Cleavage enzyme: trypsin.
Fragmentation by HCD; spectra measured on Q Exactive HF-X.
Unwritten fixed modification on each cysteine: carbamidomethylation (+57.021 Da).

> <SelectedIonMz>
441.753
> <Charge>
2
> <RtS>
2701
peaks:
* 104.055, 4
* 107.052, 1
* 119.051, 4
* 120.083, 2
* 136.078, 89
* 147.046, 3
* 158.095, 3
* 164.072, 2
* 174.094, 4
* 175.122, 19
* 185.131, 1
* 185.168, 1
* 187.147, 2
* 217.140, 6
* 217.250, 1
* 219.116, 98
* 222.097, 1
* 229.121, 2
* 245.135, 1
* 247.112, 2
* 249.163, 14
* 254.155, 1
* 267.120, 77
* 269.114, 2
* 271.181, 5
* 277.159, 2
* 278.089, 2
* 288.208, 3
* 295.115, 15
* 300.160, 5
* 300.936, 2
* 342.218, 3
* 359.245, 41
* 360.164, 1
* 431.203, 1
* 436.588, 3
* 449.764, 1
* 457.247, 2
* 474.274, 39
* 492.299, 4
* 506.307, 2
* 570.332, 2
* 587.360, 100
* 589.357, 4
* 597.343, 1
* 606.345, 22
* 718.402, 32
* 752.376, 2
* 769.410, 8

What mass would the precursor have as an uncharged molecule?
It comes to 881.491 Da, via (m/z − 1.00728) × 2.

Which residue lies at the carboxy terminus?
R = arginine.

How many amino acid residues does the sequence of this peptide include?
It has 7 residues.

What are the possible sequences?
1) LYNGFLR (confident, 99%)

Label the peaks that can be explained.
immonium Y	136.08
y5	606.35
y1	175.12
a2	249.16
y6	769.41
y2-NH3	271.18
y4	492.30
y1-NH3	158.10
y2	288.21
b2	277.16
immonium F	120.08
y6-NH3	752.38
b4-NH3	431.20
Probably mixed in: YMIDALR (2+, m/z 441.24): b2 295.12, y3 359.25, y4 474.27, y5 587.36, y6 718.40